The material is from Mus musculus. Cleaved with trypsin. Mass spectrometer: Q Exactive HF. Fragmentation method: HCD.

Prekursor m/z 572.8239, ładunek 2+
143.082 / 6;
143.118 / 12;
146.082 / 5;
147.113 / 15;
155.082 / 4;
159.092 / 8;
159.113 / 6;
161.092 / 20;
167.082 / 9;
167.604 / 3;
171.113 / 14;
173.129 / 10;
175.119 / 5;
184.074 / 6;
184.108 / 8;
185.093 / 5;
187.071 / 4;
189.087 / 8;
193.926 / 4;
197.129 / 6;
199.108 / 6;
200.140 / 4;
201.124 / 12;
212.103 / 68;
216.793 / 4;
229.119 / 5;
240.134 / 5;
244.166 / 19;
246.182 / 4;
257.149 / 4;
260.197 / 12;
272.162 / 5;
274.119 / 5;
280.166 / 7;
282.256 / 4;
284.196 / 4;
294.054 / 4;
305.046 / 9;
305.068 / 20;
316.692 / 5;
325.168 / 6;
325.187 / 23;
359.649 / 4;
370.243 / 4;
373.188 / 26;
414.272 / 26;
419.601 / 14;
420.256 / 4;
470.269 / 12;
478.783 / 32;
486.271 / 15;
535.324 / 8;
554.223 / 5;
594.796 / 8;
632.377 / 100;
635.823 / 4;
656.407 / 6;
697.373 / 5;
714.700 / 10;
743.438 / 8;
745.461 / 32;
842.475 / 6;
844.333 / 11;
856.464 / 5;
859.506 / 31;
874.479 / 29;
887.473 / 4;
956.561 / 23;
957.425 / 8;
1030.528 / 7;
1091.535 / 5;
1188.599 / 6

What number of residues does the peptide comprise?
It has 10 residues.

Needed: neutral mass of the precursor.
Neutral mass: 1143.633 Da; formula: (m/z − 1.00728) × 2.

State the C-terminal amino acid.
Lysine (K)

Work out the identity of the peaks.
- y1 +K, 147.113
- y2 +I, 260.197
- y4 +FQ, 535.324
- y5 +P, 632.377
- y5²⁺, 316.692
- y6 +L, 745.461
- y7 +N, 859.506
- y8 +P, 956.561
- y8²⁺, 478.783
- b2 +TS, 189.087
- y3-H2O, 370.243
- y7-NH3, 842.475
- y8-NH3²⁺, 470.269
- a2, 161.092
- PNL internal, 325.187
- PFQ internal, 373.188
- LPFQ internal, 486.271

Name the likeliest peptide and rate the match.
TSPNLPFQIK (0.99)

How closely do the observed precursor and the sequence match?
The calculated value is m/z 572.8217, and the resulting error is +3.9 ppm.

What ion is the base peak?
m/z 632.377 is due to y5, that is, the last 5 residues (PFQIK), charge 1+.